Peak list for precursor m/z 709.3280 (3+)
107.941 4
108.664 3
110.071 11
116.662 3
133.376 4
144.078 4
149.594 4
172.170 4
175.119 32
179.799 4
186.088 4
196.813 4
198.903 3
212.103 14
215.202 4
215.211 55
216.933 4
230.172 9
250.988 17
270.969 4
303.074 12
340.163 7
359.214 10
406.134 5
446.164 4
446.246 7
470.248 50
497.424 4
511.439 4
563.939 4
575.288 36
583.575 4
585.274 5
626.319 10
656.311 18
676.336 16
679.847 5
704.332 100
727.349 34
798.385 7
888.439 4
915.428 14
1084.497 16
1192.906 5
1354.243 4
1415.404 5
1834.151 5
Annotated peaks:
110.07  immonium H
175.12  y1
186.09  QG internal
212.10  PN internal
230.17  cleaved tag
340.16  PNQ internal
359.21  b1
446.25  b2
470.25  y4
575.29  b3
585.27  y5
656.31  y6
676.34  a4
704.33  b4
727.35  y7
798.39  y8
915.43  b6
Hits:
1. [+229.1629]-ESEEPNQGNNAAADTGHR | 0.99
Modified residues: a TMT 6/10/11-plex tag on the N-terminus
Monoisotopic mass: 2124.9623 Da
Precursor error: -0.1 ppm
Share of listed intensity explained: 64%
Bond coverage: 11 of 17
Measured neutral mass: 2124.962 Da

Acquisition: Organism of origin: Homo sapiens. Sample conditions: strain: iPSC line with NKX2-1 GFP and SFTPC tdTomato reporters; material: iPSC-derived alveolar epithelial type 2 cells; genotype: doxycycline-inducible KRAS G12D in AAVS1; extract: whole proteome; tmt mix: doxycycline vs vehicle. Protease for the digest: trypsin. Instrument | Q Exactive HF-X. These are deconvoluted peaks, so an ion of higher charge, the precursor included, can appear at its 1+ m/z.